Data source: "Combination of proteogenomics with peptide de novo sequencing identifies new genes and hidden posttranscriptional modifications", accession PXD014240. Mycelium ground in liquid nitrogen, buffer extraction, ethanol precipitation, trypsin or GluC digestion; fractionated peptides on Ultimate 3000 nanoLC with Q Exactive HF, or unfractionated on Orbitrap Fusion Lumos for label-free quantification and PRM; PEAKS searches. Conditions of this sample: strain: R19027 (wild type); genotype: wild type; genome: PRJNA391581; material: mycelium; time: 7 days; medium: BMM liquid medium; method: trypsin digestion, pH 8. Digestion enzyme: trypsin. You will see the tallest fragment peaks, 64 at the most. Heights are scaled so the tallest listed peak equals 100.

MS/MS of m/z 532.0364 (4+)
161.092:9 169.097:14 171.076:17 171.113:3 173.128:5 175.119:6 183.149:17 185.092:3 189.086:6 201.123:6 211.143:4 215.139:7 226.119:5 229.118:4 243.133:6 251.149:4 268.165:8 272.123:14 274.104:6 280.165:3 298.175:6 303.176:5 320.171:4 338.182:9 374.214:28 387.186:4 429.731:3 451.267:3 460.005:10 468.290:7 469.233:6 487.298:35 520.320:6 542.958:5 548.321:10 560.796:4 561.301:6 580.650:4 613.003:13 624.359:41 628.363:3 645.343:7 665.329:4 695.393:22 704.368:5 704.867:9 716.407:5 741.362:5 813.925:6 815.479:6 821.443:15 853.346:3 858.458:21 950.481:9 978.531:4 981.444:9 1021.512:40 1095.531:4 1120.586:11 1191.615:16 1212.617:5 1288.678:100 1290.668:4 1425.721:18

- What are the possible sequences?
  STTPISLHPAVYYAHLAGAR, confident

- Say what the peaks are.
  161.092 -> a2 | 169.097 -> int(PA) | 171.076 -> b2-H2O | 171.113 -> int(AV) | 173.128 -> int(IS-CO) | 175.119 -> y1 | 183.149 -> int(PI-CO) | 189.086 -> b2 | 201.123 -> int(IS) | 211.143 -> int(PI) | 251.149 -> int(LH) | 268.165 -> int(PAV) | 272.123 -> b3-H2O | 280.165 -> int(PIS-H2O) | 298.175 -> int(PIS) | 303.176 -> y3 | 320.171 -> int(SLH-H2O) | 338.182 -> int(SLH) | 374.214 -> y4 | 387.186 -> b4 | 429.731 -> y8(2+) | 451.267 -> int(ISLH) | 487.298 -> y5 | 548.321 -> int(PISLH) | 560.796 -> y10(2+) | 624.359 -> y6 | 665.329 -> int(PAVYYA) | 695.393 -> y7 | 858.458 -> y8 | 1021.512 -> y9 | 1120.586 -> y10 | 1191.615 -> y11 | 1288.678 -> y12 | 1425.721 -> y13

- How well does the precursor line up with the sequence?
  theoretical_mz=532.0352; error=+2.3 ppm.

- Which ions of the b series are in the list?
  b2 and b4.

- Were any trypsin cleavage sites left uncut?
  Count: 0.